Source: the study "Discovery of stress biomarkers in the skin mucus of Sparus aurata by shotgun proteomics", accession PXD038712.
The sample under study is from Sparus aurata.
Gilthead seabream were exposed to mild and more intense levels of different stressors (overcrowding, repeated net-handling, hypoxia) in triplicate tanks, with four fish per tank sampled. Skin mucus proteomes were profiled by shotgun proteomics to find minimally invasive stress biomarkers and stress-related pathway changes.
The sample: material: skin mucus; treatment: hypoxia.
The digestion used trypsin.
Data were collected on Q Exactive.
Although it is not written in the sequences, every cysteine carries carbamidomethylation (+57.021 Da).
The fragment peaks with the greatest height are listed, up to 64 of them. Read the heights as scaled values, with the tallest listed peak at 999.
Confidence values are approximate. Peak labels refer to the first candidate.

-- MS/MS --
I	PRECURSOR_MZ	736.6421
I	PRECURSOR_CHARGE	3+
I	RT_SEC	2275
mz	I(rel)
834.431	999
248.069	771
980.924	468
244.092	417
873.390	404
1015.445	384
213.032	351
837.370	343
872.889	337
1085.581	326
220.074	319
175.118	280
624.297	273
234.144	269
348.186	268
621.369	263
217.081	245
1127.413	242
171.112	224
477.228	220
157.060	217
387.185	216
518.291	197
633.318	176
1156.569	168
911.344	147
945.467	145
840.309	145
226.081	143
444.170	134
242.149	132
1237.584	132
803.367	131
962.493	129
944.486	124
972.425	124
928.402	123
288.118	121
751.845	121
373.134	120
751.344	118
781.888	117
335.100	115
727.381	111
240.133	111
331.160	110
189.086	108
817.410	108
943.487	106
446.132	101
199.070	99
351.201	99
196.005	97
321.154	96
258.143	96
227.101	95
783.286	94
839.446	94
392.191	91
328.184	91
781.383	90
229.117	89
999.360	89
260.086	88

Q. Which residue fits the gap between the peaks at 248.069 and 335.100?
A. The gap comes to 87.031. The residue that fits is serine (S), residue mass 87.032.

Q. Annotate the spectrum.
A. 234.144: y(2), 348.186: y(3), 477.228: y(4), 624.297: y(5), 834.431: y(7), 962.493: y(8), 1156.569: y(10), 751.344: y(13)^2+, 837.370: y(15)^2+, 872.889: y(16)^2+, 980.924: y(18)^2+, 248.069: b(2), 335.100: b(3), 331.160: y(3)-17, 817.410: y(7)-17, 944.486: y(8)-18, 945.467: y(8)-17, 928.402: y(17)-18^2+, 446.132: b(4)-18, 220.074: a(2), 189.086: int SE-28, 199.070: int SE-18, 217.081: int SE, 226.081: int EN-18, 244.092: int EN, 288.118: int SEA, 373.134: int EAGD, 751.845: y(13)^2+ iso1, 873.390: y(16)^2+ iso1

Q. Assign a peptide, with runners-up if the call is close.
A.
* SCSEAGDDTEGHQPLFENSK: 0.99